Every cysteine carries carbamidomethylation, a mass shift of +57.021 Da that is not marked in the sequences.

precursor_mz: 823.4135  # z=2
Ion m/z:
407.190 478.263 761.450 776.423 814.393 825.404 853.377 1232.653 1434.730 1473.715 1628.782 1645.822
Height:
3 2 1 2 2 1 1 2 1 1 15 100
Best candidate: PNSNTDQLNALSPFK
Confidence: low
Observed mass: 1644.812 Da
Fragment matches:
* 478.263 = y4
* 776.423 = y7
* 814.393 = prec-H2O^2+
* 853.377 = b8-NH3
* 1434.730 = y13
* 1645.822 = prec

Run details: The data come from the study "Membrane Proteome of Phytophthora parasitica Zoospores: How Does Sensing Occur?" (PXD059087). The sample comes from Phytophthora nicotianae. Recorded for this sample: material: zoospore flagella membrane fraction; time: zoospore stage; medium: V8 liquid medium, then 2% water agar for 7 days, zoospores released in water; extract: membrane-enriched (Mem-PER), SDS-PAGE gel band in-gel tryptic digest. Digestion protease: trypsin. For these measurements the instrument was timsTOF Pro.